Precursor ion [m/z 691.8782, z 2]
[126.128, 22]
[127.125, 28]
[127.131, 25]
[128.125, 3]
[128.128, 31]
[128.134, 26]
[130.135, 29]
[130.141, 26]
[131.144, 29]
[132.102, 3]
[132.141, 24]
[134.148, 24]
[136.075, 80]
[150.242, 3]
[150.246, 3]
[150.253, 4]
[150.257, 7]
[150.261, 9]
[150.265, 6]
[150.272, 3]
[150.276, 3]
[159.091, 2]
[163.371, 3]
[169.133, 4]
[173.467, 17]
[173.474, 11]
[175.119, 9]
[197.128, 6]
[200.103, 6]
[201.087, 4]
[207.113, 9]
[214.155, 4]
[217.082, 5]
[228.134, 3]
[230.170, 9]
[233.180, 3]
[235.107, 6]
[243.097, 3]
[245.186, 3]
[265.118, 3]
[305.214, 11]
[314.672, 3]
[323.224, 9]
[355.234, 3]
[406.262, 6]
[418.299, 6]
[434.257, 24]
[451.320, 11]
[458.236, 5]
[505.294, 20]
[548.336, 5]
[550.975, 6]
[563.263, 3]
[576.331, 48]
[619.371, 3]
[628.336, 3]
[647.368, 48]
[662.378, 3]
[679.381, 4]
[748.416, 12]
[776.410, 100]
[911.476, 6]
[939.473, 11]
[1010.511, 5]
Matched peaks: 132.10 is y1, 245.19 is y2, 434.26 is b1, 505.29 is b2, 576.33 is b3, 647.37 is b4, 776.41 is b5, 939.47 is b6, 1010.51 is b7, 355.23 is y3-H2O, 406.26 is a1, 548.34 is a3, 619.37 is a4, 748.42 is a5, 911.48 is a6, 200.10 is int(AQ), 201.09 is int(AE), 207.11 is int(YA-CO), 235.11 is int(YA), 136.08 is imm(Y), 305.21 is whole tag
Candidate sequences:
1. (itraq8)-EAAAEYAQLL (confidence 0.99)
Modified residues: an iTRAQ 8-plex tag on the N-terminus
Calculated monoisotopic mass: 1381.7396 Da
Explained intensity: 49%
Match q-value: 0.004
Protein: Small ribosomal subunit protein eS6A (RPS6A, P0CX37)
Position in protein: 203-212
Taxon: Saccharomyces cerevisiae
Precursor neutral mass: 1381.742 Da
Stretches of unproven order: none

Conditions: Source organism: Saccharomyces cerevisiae. The sample was digested using trypsin. Precursors were fragmented using HCD.